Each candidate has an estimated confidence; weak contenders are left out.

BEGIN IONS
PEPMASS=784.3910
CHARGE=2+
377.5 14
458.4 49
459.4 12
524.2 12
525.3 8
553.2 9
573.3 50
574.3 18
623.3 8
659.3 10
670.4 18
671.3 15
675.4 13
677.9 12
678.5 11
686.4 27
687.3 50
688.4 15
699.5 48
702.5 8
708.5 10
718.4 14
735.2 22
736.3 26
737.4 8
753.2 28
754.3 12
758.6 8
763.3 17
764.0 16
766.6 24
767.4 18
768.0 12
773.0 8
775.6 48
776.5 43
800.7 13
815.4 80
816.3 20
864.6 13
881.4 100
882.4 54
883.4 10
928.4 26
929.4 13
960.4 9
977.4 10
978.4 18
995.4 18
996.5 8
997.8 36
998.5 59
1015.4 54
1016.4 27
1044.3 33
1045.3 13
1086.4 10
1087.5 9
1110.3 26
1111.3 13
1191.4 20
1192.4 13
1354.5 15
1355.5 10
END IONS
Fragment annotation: y8 at 881.4, y9 at 1044.3, y11 at 1354.5, y11^2 at 677.9, b4 at 524.2, b8-17 at 977.4, a5 at 659.3, b5-17 or y6-17 at 670.4, y6 or b5 at 687.3, y7-17 or b6-17 at 767.4, y10 or b10-18 at 1191.4, p-18^2 at 775.6, y8 13C at 882.4, y9 13C at 1045.3, y11 13C at 1355.5
Leading candidate: NVYFYPPITNPDK (confidence 99%)
Calculated monoisotopic mass: 1566.7718 Da | Mass error: -2.8 ppm | Backbone bonds with an ion: 3 of 12 | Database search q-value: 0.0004 | Organism: Bemisia tabaci | Neutral mass: 1566.767 Da | Residues the ladder does not order: N1-V2, Y3-F4, P6-K13

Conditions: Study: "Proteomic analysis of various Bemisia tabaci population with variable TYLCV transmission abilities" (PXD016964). The sample under study is from Bemisia tabaci. Whole-body proteomes of nine laboratory-reared whitefly populations from two cryptic species (MEAM1 and MED) differing in their ability to transmit Tomato yellow leaf curl virus were compared. The aim was to find insect and bacterial symbiont proteins associated with efficient virus transmission, with three biological and three technical replicates per population. Conditions of this sample: material: whole adult insects; medium: cotton seedlings. For digestion, trypsin was used. For these measurements the instrument was LTQ Orbitrap Velos. Low-resolution MS/MS; allow 0.5 m/z on fragment masses.